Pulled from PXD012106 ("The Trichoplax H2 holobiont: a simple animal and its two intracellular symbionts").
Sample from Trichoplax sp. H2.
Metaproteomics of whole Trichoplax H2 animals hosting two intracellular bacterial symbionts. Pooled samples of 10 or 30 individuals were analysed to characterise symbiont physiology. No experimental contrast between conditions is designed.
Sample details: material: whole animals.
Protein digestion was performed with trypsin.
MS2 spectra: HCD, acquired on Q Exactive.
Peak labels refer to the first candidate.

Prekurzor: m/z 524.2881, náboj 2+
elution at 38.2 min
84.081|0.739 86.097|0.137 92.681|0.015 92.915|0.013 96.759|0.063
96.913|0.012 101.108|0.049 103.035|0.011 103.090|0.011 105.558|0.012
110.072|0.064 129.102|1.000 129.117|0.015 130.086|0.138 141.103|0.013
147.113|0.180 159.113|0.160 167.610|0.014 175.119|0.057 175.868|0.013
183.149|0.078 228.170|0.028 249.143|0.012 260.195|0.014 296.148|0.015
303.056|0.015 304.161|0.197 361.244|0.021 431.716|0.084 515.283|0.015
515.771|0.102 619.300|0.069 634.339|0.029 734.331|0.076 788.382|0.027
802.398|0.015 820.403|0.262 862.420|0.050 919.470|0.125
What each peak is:
y(1)+ +K 147.113
y(2)+ +I 260.195
y(3)+ +T 361.244
y(6)+ +GSE 634.339
y(8)+ +GE 820.403
y(9)+ +V 919.470
b(2)+ +KV 228.170
b(8)+ 788.382
y(1)-H2O+ 129.102
y(1)-NH3+ 130.086
y(8)-H2O+ 802.398
a(1)+ 101.108
prec-H2O++ 515.283
prec-NH3++ 515.771
Imm-K-NH3 84.081
Imm-L/I 86.097
Candidate sequences:
1. KVGEGSETIK [99%]
Molecular formula: C44H78N12O17
Theoretical neutral mass: 1046.5608 Da
Intensity explained: 73%
Cleavages seen: 6 of 9
Protein: F-actin-capping protein subunit beta (TRIADDRAFT_64014, B3RZI5)
Stretches of unproven order: G3-E4, G5-E7